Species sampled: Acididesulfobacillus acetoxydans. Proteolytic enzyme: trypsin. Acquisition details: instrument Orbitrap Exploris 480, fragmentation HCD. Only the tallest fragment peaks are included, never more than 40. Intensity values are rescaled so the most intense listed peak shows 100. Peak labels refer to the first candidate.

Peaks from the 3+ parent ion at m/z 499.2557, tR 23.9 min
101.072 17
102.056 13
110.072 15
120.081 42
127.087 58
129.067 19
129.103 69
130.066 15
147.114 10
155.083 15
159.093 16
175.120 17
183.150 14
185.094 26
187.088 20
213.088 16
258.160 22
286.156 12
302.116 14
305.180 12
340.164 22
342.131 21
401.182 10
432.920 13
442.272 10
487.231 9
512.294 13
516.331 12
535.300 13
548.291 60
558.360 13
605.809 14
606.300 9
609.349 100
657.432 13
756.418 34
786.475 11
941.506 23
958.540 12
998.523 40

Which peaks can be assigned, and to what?
175.120 is y1 +R, 512.294 is y4 +SHL, 609.349 is y5 +P, 305.180 is y5(2+), 756.418 is y6 +F, 941.506 is y9 +GGA, 998.523 is y10 +G, 548.291 is y11(2+) +P, 605.809 is y12(2+) +D, 286.156 is b2 +VW, 401.182 is b3 +D, 258.160 is a2, 101.072 is int GA-CO, 127.087 is int PG-CO, 129.067 is int GA, 155.083 is int PG, 185.094 is int PS, 213.088 is int DP, 302.116 is int WD, 340.164 is int PGGGA, 487.231 is int PGGGAF, 110.072 is H immonium, 120.081 is F immonium, 159.093 is W immonium

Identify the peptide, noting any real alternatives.
VWDPGGGAFPSHLR
P(correct): 99%

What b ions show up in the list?
b2 and b3.

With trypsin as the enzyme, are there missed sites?
None present.